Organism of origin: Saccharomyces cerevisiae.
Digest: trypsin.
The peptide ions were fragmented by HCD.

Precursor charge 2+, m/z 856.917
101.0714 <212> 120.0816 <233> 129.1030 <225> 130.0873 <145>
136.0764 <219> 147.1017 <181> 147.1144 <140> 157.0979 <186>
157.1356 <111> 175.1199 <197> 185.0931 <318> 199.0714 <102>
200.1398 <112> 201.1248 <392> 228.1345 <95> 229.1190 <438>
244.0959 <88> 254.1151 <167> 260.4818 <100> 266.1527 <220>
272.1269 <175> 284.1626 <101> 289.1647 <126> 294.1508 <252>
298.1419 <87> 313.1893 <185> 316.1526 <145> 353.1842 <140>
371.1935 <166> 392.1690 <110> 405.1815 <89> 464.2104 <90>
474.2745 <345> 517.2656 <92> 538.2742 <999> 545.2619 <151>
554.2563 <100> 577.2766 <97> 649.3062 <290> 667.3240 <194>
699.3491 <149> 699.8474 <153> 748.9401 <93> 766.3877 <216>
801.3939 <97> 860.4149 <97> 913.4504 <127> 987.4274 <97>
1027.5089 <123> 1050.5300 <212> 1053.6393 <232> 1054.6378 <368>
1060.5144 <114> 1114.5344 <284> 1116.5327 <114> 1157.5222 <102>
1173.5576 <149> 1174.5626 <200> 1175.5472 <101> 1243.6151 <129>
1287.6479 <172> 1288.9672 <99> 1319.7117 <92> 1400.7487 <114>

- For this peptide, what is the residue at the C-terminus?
  K, lysine.

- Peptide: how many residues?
  Peptide length = 15 residues.

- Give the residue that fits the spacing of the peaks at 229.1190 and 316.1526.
  Difference 87.0336, in line with serine (S) (residue mass 87.0320).

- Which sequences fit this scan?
  1. VESPSVSNFVEPFM[Oxidation]K (99%)

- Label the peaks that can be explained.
  y1: 147.1144
y2: 294.1508
y4: 538.2742
y5: 667.3240
y6: 766.3877
y7: 913.4504
y8: 1027.5089
y9: 1114.5344
y12^2: 699.3491
b2: 229.1190
b3: 316.1526
y1-H2O: 129.1030
y1-NH3: 130.0873
y4-CH4SO: 474.2745
y5-H2O: 649.3062
y9-CH4SO: 1050.5300
b3-H2O: 298.1419
a2: 201.1248
internal SPS-H2O: 254.1151
internal PSV-H2O: 266.1527
internal SPS: 272.1269
internal PSV: 284.1626
internal SPSV: 371.1935
internal PFM[Oxidation]: 392.1690
imm(F): 120.0816
y12^2 isotope: 699.8474

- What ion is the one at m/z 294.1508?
  m/z 294.1508 is due to y2, that is, the last 2 residues (MK), charge 1+.

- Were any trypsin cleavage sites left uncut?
  It has none.

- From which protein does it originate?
  Saccharolysin (PRD1, P25375), residues 71 to 85.